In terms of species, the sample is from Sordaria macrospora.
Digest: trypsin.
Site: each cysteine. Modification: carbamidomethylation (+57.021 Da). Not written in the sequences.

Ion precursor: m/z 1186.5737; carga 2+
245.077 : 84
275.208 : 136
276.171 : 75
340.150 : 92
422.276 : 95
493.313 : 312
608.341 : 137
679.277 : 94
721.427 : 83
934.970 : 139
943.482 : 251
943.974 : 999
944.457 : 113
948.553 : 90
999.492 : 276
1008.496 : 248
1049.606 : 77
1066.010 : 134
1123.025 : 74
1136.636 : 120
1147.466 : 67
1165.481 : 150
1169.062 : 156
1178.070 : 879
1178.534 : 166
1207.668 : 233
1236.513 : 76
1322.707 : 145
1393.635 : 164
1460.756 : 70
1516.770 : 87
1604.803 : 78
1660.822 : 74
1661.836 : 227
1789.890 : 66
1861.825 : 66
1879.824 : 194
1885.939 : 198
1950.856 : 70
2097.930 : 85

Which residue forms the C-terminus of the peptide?
That is lysine (K).

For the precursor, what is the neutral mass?
A neutral mass of 2371.133 Da follows from (m/z − 1.00728) × 2.

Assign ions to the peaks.
p-NH3(2+): 1178.070
y4: 493.313
y21-NH3(2+): 999.492
y20(2+): 943.482
y12: 1207.668
y20: 1885.939
b20: 1879.824
b12: 1165.481
y13: 1322.707
y20-NH3(2+): 934.970
y5: 608.341
y2: 275.208
y11: 1136.636
y3: 422.276
b3-H2O: 340.150
y9: 948.553
y15: 1516.770
b22: 2097.930
int DE: 245.077
y6: 721.427
y10: 1049.606
b13: 1236.513
int FK: 276.171
y17: 1660.822
b21: 1950.856
b12-H2O: 1147.466
b20-H2O: 1861.825

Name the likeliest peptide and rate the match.
EIDEPGAGSGHDASTGGLLDAFKK
P(correct): 99%

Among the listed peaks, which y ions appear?
y2, y3, y4, y5, y6, y9, y10, y11, y12, y13, y15, y17 and y20.

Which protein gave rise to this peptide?
Glucose-6-phosphate isomerase (SMACR_00816, A0A8S9A3C7), residues 534 to 557.

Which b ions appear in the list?
b12, b13, b20, b21 and b22.